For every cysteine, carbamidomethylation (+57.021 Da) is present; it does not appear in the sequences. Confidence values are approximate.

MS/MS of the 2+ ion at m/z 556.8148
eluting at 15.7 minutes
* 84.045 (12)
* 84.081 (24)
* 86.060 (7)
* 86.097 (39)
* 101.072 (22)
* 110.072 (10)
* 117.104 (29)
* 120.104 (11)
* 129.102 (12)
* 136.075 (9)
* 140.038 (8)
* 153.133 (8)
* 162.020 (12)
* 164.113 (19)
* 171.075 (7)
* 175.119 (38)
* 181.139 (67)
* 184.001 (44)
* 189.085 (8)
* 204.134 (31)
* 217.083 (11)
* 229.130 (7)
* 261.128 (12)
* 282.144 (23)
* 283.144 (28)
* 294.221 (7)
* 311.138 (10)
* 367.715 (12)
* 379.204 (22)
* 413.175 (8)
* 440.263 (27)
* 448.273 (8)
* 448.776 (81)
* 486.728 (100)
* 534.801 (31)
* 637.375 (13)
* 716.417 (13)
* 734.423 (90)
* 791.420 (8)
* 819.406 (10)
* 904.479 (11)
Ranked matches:
1. TDR[+6.0201]PSQQLR[+6.0201]: 0.99
Mods: a heavy SILAC label on R3 and a heavy SILAC label on R9
Chemical formula: C32[13C]12H77N17O16
Calculated monoisotopic mass: 1111.6137 Da
Intensity explained: 50%
Protein match: Beta-galactosidase (lacZ, P00722)
Residues: 45-53
Precursor neutral mass: 1111.615 Da
Stretches of unproven order: T1-D2
Peaks accounted for: immonium Q-NH3 at 84.045, immonium L/I at 86.097, immonium Q at 101.072, y1-NH3+ at 164.113, y1+ at 181.139, a2+ at 189.085, b2+ at 217.083, b5++ at 282.144, y2+ at 294.221, y6++ at 367.715, b3+ at 379.204, y7-NH3++ at 440.263, y7++ at 448.776, y5+ at 637.375, y6-H2O+ at 716.417, y6+ at 734.423, b7+ at 819.406

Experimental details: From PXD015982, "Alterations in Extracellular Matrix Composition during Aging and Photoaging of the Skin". The sample was sourced from Homo sapiens. Sample conditions: material: skin, hip. Enzymatic digestion was performed using trypsin. MS/MS acquired on LTQ Orbitrap Velos.